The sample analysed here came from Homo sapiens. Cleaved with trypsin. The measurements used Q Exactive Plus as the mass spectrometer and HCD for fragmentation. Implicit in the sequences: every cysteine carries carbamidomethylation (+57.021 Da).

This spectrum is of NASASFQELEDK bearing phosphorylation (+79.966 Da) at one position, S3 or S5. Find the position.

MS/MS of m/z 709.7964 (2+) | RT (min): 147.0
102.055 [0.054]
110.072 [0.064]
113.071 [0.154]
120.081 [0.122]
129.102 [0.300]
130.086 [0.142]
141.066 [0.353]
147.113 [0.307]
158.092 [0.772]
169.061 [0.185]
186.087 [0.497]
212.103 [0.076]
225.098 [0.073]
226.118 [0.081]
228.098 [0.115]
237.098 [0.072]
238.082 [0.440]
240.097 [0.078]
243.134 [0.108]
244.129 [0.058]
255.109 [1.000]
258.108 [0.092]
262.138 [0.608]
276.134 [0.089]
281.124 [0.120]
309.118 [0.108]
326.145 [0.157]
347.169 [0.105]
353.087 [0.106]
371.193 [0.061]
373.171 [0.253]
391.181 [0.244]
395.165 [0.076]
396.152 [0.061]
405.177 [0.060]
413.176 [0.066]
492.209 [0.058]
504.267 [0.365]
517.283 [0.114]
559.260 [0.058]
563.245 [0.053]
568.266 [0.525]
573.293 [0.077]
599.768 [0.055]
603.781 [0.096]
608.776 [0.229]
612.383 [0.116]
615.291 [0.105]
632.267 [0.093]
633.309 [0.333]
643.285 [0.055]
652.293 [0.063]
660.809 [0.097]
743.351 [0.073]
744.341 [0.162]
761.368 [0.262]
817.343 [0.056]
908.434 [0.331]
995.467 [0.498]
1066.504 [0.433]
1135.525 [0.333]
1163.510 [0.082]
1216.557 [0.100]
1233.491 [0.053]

For b3 at 353.087, y8 at 995.467 and y9 at 1066.504, S3 gives a match and placement on S5 gives none. It sits on S3: NAS(ph)ASFQELEDK.

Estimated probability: 99%
Fragment assignments:
m/z 255.109: b3-H3PO4
m/z 158.092: a2
m/z 262.138: y2
m/z 568.266: y10-H3PO4^2
m/z 995.467: y8
m/z 186.087: b2
m/z 1066.504: y9
m/z 504.267: y4
m/z 633.309: y5
m/z 1135.525: y10-H3PO4
m/z 908.434: y7
m/z 147.113: y1
m/z 129.102: y1-H2O
m/z 761.368: y6
m/z 373.171: y3-H2O
m/z 391.181: y3
m/z 169.061: b2-NH3
m/z 744.341: y6-NH3
m/z 326.145: b4-H3PO4
m/z 130.086: y1-NH3
m/z 120.081: immonium F
m/z 243.134: int(EL)
m/z 353.087: b3
m/z 660.809: parent-H3PO4^2
m/z 603.781: y11-H3PO4^2
m/z 258.108: int(QE)
m/z 276.134: int(FQ)
m/z 240.097: int(QE-H2O)
m/z 743.351: y6-H2O
m/z 413.176: b5-H3PO4
m/z 371.193: int(QEL)
m/z 405.177: int(FQE)
m/z 492.209: int(SFQE)
m/z 244.129: y2-H2O
m/z 817.343: b8-H3PO4
m/z 102.055: immonium E